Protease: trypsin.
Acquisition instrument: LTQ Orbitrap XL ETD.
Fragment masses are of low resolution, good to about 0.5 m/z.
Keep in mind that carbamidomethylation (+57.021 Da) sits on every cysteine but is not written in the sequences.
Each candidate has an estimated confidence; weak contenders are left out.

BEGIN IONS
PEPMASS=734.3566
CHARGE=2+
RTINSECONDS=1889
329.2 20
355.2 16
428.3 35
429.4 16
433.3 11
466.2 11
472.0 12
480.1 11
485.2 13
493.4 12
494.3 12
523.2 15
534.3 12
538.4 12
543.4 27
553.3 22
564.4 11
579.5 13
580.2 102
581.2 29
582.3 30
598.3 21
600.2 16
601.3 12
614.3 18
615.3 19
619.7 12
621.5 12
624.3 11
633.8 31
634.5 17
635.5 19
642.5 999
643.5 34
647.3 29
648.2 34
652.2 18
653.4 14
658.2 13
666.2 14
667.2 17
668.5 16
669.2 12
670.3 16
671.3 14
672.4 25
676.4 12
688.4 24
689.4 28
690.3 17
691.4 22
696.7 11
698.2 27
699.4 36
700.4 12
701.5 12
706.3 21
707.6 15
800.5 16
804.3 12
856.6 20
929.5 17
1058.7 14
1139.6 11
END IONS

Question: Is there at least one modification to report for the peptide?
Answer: No, there is none to report.

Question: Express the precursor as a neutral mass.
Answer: Evaluating 2 × (m/z − 1.00728) gives 1466.699 Da.

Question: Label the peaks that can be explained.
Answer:
  428.3 y4
  543.4 y5 +D
  672.4 y6 +E
  642.5 y11^2+

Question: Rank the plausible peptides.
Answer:
1. ALPQEEQEDVGPR: 0.99

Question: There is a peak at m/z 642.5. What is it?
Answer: The peak at m/z 642.5 comes from y11^2+, that is, the last 11 residues (PQEEQEDVGPR), charge 2+.